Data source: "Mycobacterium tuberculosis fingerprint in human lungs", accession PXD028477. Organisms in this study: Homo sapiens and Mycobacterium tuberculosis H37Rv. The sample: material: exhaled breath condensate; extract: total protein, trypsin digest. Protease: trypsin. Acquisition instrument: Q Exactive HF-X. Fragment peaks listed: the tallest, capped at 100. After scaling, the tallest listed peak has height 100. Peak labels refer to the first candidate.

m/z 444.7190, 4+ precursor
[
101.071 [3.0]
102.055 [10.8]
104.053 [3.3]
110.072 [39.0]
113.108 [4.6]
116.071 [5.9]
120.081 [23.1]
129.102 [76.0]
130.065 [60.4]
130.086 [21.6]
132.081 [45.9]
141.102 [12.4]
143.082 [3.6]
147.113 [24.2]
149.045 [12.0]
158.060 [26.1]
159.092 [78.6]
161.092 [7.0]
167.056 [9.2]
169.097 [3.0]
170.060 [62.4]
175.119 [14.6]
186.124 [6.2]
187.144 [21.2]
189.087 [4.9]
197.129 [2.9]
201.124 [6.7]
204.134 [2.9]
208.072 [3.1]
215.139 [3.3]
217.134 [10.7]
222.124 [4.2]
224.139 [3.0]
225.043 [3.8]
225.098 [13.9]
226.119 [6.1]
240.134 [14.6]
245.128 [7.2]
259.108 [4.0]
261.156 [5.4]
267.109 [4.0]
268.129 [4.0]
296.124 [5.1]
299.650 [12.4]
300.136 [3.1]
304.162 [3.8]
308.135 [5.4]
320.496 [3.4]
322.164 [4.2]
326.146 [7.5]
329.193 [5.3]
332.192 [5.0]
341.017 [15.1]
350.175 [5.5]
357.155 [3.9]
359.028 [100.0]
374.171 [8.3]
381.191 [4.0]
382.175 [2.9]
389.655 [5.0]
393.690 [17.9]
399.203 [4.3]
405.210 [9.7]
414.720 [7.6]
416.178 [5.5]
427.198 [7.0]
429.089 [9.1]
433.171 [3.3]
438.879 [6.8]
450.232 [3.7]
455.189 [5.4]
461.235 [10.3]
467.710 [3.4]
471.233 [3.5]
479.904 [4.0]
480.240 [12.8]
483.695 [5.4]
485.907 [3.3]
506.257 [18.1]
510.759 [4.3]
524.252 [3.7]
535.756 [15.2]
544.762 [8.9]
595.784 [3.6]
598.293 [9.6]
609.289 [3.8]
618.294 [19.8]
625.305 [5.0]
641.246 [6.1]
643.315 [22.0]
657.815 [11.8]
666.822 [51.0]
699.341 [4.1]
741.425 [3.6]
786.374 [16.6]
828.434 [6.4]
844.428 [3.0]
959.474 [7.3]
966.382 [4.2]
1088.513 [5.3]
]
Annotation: 175.119 [y_1 +R], 304.162 [y_2 +E], 405.210 [y_3 +T], 506.257 [y_4 +T], 643.315 [y_5 +H], 322.164 [y_5²⁺], 828.434 [y_6 +K(+57.02)], 414.720 [y_6²⁺], 959.474 [y_7 +M], 480.240 [y_7²⁺], 320.496 [y_7³⁺], 1088.513 [y_8 +E], 544.762 [y_8²⁺], 618.294 [y_9²⁺ +F], 666.822 [y_10²⁺ +P], 625.305 [y_5-H2O], 471.233 [y_7-H2O²⁺], 535.756 [y_8-H2O²⁺], 609.289 [y_9-H2O²⁺], 657.815 [y_10-H2O²⁺], 427.198 [b_3-NH3], 524.252 [b_4-NH3], 374.171 [PFE internal], 102.055 [imm E], 104.053 [imm M], 110.072 [imm H], 120.081 [imm F], 159.092 [imm W]
Potential peptides:
#1 WEKPFEMK(+57.02)HTTER	0.90
Formula: C79H118N22O23S; Precursor mass error: +0.5 ppm; Share of listed intensity explained: 33%; Bonds covered: 10 of 12; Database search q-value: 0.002; Organism: Bos taurus; Precursor neutral mass: 1774.847 Da